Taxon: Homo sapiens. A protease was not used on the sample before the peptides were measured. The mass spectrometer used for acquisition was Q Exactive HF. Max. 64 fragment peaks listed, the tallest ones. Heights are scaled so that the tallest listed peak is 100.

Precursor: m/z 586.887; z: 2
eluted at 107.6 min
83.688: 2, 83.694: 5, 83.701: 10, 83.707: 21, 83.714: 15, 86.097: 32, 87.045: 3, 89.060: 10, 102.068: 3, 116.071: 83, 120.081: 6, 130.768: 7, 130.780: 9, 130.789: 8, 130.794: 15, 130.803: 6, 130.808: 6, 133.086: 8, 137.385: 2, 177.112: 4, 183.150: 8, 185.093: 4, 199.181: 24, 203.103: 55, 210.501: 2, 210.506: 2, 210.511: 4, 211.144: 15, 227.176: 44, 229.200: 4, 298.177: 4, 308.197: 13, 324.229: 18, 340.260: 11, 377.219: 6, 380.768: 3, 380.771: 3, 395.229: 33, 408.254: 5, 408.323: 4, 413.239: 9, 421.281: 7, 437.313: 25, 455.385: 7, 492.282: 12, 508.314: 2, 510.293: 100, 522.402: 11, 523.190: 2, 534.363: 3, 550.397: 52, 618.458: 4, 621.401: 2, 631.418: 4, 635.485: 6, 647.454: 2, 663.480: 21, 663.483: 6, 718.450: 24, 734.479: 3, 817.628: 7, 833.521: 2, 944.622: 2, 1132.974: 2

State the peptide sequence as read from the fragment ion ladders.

The precursor's neutral mass is 1171.759 Da, given m/z 586.887 and charge 2+.

Series: y; read from: C-terminus; start: water plus a proton (19.018):
y1 116.071: +97.053 = P
y2 203.103: +87.032 = S
y4 413.239: +210.136 = a gap (could be L/I + P, in either order)
y5 510.293: +97.054 = P
y? 833.521: +323.228 = a stretch of undetermined residues
Final y -> MH+: 339.25 = a stretch of undetermined residues

b series, N-terminal end first, starting from the mass of a proton (1.007):
b2 227.176: +226.169 = maybe L/I + L/I
b3 340.260: +113.084 = L/I
b4 437.313: +97.053 = P
b5 550.397: +113.084 = L/I
b6 663.480: +113.083 = L/I

Sequence with mass gaps: <226.169>LPLLP<210.136>SP. Each L may be isoleucine.

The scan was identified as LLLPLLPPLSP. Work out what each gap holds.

226.169 = LL (calculated 226.168)
210.136 = PL (calculated 210.137)
The peptide's calculated mass is 1171.758 Da.

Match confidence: high, 99%
Matched peaks: 86.097 is immonium L/I; 116.071 is y_1; 183.150 is internal-LP-CO; 185.093 is y_2-H2O; 199.181 is a_2; 203.103 is y_2; 211.144 is internal-LP; 227.176 is b_2; 298.177 is y_3-H2O; 308.197 is internal-LPP; 324.229 is internal-LLP; 340.260 is b_3; 395.229 is y_4-H2O; 413.239 is y_4; 421.281 is internal-PLLP; 437.313 is b_4; 492.282 is y_5-H2O; 510.293 is y_5; 522.402 is a_5; 550.397 is b_5; 631.418 is internal-PLLPPL; 635.485 is a_6; 663.480 is b_6; 718.450 is y_7-H2O; 833.521 is y_8